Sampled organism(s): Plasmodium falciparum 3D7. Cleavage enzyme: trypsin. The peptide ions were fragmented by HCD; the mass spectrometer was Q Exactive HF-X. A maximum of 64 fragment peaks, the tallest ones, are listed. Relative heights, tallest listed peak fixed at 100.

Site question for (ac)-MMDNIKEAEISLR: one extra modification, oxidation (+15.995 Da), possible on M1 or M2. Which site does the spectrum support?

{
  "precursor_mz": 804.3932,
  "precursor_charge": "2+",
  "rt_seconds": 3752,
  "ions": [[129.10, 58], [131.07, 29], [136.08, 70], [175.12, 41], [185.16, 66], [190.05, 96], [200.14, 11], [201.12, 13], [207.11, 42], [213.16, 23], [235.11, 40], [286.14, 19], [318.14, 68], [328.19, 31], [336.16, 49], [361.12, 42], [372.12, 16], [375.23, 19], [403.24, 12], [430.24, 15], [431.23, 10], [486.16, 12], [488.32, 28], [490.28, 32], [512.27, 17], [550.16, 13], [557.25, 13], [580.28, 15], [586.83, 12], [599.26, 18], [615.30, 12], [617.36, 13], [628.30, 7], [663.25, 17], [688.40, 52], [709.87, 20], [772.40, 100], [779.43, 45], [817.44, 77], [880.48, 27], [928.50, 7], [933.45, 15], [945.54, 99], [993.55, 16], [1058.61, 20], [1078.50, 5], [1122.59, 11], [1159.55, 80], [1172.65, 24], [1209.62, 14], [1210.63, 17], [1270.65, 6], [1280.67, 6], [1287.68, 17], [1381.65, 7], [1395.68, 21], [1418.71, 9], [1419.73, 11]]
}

The modification is located at M1, i.e. (ac)-M(ox)MDNIKEAEISLR. With the modification on M1 there is a fit to b1 at 190.05, y12^2+ at 709.87 and y12 at 1418.71; with it on M2 there is not.

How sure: 99%
Interpreted peaks:
175.12  y1 +R
375.23  y3 +SL
488.32  y4 +I
617.36  y5 +E
688.40  y6 +A
817.44  y7 +E
945.54  y8 +K
1058.61  y9 +I
1172.65  y10 +N
586.83  y10^2+
1287.68  y11 +D
1418.71  y12 +M
709.87  y12^2+
190.05  b1 +(ac)-M(ox)
550.16  b4 +MDN
663.25  b5 +I
928.50  y8-NH3
1270.65  y11-NH3
372.12  b3-CH4SO
486.16  b4-CH4SO
772.40  precursor-CH4SO^2+
361.12  internal MDN
1419.73  y12 13C